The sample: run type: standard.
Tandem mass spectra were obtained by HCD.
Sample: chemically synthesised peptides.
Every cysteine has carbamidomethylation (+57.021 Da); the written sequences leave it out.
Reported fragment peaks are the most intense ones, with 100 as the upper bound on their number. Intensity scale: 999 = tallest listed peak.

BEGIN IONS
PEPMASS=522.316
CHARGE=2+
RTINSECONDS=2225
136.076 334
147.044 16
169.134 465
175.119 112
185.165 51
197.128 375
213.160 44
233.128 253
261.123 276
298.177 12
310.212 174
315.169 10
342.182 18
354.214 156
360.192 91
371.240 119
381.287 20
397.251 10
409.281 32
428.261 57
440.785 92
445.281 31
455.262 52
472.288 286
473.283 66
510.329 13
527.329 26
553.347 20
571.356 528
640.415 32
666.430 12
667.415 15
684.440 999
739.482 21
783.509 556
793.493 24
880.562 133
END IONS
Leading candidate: YPVLVTPVR
Confidence in the match: very strong
Modified residues: none | Elemental formula: C50H82N12O12 | Theoretical neutral mass: 1042.6175 Da | Intensity explained: 94% | Bonds covered: 7 of 8 | Observed mass: 1042.617 Da
Ions assigned:
  136.076 imm Y
  169.134 int(PV-CO)
  175.119 y1
  185.165 int(VL-CO)
  197.128 int(PV)
  213.160 int(VL)
  233.128 a2
  261.123 b2
  298.177 int(VTP)
  310.212 int(PVL)
  342.182 b3-H2O
  354.214 y3-NH3
  360.192 b3
  371.240 y3
  409.281 int(PVLV)
  440.785 y8++
  455.262 b4-H2O
  472.288 y4
  510.329 int(PVLVT)
  553.347 y5-H2O
  571.356 y5
  666.430 y6-H2O
  667.415 y6-NH3
  684.440 y6
  783.509 y7
  880.562 y8